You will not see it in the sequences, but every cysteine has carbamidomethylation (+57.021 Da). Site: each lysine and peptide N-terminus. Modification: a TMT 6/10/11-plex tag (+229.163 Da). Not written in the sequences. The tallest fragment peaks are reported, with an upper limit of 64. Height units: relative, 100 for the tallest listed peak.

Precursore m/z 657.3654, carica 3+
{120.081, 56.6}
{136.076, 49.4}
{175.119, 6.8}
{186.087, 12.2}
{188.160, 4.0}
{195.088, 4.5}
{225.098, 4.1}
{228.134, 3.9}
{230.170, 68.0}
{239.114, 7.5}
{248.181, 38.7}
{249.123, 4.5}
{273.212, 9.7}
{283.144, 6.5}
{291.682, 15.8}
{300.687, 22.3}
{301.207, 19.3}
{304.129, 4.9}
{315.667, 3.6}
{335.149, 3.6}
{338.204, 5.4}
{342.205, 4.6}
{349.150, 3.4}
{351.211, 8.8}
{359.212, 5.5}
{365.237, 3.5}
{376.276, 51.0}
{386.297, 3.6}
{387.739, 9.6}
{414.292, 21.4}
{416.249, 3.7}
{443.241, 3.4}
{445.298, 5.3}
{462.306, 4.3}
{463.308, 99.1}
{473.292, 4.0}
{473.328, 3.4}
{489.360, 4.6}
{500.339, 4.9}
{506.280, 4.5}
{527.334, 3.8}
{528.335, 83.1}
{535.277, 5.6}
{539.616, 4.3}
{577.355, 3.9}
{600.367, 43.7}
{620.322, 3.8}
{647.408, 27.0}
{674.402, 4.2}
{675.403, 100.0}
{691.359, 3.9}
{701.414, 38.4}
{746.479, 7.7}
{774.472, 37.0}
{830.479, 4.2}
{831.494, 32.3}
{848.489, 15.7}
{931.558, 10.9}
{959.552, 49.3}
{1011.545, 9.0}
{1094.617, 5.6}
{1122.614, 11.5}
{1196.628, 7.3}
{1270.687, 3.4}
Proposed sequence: ALNFVGQYFTHSK
Conf.: 0.99
Alternative assignments: nothing close
Monoisotopic mass: 1969.0827 Da
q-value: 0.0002
From protein: Collagen alpha-5(VI) chain (COL6A5, A8TX70)
Order taken from the database: none
Fragment ions:
120.081  imm F
136.076  imm Y
186.087  int GQ
225.098  int HS
228.134  int LN
230.170  cleaved tag
239.114  int TH
249.123  int FT
273.212  a1
291.682  y3-H2O²⁺
300.687  y3²⁺
301.207  b1
342.205  y4-H2O²⁺
349.150  int GQY
351.211  y4²⁺
376.276  y1
386.297  a2
414.292  b2
445.298  y2-H2O
463.308  y2
500.339  a3
506.280  y6²⁺
528.335  b3
600.367  y3
647.408  a4
675.403  b4
701.414  y4
746.479  a5
774.472  b5
830.479  y5-H2O
831.494  b6
848.489  y5
931.558  a7
959.552  b7
1011.545  y6
1094.617  a8
1122.614  b8
1196.628  y8

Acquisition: The biological source of the sample is Homo sapiens. The sample: material: lung tissue; clinical group: never-smoker lung adenocarcinoma without EGFR or ALK alteration; extract: tryptic peptides, high-pH reversed-phase fraction, global proteome; fraction: 4. Digestion protease: trypsin. Instrument: Q Exactive, HCD.